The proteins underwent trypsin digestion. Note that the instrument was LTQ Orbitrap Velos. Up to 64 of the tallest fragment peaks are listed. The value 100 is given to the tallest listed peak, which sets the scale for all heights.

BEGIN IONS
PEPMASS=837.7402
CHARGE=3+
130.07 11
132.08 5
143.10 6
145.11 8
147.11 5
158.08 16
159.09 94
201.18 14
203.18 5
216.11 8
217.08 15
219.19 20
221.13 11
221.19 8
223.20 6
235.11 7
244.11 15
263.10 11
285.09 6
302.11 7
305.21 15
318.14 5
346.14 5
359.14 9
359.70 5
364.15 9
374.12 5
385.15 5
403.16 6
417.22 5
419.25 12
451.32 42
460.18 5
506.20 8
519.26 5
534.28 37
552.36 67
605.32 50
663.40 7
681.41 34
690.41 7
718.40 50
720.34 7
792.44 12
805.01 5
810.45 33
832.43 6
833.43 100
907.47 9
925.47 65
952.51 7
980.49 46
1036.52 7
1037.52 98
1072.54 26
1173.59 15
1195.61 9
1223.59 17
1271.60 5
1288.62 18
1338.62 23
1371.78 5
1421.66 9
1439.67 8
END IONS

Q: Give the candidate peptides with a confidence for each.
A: [iTRAQ8plex]-NDAIDFGWDTFDEETK[iTRAQ8plex]
Probability correct: 99%

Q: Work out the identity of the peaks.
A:
ion	m/z
y1	451.32
y2	552.36
y3	681.41
y4	810.45
y5	925.47
y6	1072.54
y7	1173.59
y8	1288.62
b1	419.25
b2	534.28
b3	605.32
b4	718.40
b5	833.43
b6	980.49
b7	1037.52
b8	1223.59
b9	1338.62
b10	1439.67
y3-H2O	663.40
y4-H2O	792.44
y5-H2O	907.47
y8-NH3	1271.60
b10-H2O	1421.66
a4	690.41
a8	1195.61
int(GW-CO)	216.11
int(DT)	217.08
int(DF-CO)	235.11
int(GW)	244.11
int(DF)	263.10
int(WD)	302.11
int(DTF-H2O)	346.14
int(GWD)	359.14
int(DTF)	364.15
int(DEE)	374.12
int(WDT-H2O)	385.15
int(WDT)	403.16
int(GWDT)	460.18
int(DFGW)	506.20
immonium W	159.09
tag ion	305.21

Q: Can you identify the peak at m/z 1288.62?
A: That peak, m/z 1288.62, is y8: the last 8 residues (DTFDEETK), charge 1+.

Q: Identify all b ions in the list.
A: b1, b2, b3, b4, b5, b6, b7, b8, b9 and b10.

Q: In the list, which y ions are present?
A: y1, y2, y3, y4, y5, y6, y7 and y8.